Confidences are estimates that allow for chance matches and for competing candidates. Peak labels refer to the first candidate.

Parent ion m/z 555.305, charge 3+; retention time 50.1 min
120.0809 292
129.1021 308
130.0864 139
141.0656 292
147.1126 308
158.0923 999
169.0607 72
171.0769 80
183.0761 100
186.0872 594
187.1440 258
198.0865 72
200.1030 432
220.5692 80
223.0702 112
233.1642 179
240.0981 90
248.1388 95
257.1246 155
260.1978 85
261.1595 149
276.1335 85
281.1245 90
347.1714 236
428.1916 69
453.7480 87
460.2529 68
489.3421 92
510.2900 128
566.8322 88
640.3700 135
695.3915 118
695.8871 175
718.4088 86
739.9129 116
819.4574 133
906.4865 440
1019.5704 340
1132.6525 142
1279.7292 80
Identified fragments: {"imm(F)": 120.0809, "y1-H2O+": 129.1021, "y1-NH3+": 130.0864, "y1+": 147.1126, "a2+": 158.0923, "b2-NH3+": 169.0607, "b2+": 186.0872, "int. AQ": 200.1030, "int. FL-CO": 233.1642, "b3-NH3+": 240.0981, "int. QF-CO": 248.1388, "b3+": 257.1246, "y2+": 260.1978, "int. FL": 261.1595, "int. QF": 276.1335, "int. AQF": 347.1714, "y8++": 453.7480, "int. AQFL": 460.2529, "y4+": 489.3421, "y9++": 510.2900, "y10++": 566.8322, "y11++": 640.3700, "y12-H2O++": 695.3915, "y12-NH3++": 695.8871, "y6+": 718.4088, "y13++": 739.9129, "y7+": 819.4574, "y8+": 906.4865, "y9+": 1019.5704, "y10+": 1132.6525, "y11+": 1279.7292}
Leading candidate: NAAQFLLSTNDKTIK (confidence 99%)
Mods: none
Theoretical neutral mass: 1662.8941 Da
Cleavages seen: 11 of 14
Protein: Serine/threonine-protein phosphatase 2A 55 kDa regulatory subunit B alpha isoform (PPP2R2A, P63151)
Protein positions: 106-120
Organism: Homo sapiens
Observed mass: 1662.893 Da
Order not fixed by the main ion series: N1-A2, N10-D11, K12-T13

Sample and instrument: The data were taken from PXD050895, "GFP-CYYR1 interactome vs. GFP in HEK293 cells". Sample: Homo sapiens. Sample details: strain: HEK293; material: cell lysate; extract: GFP-Trap affinity pull-down. The proteins underwent trypsin digestion. Setup: Q Exactive HF-X, HCD.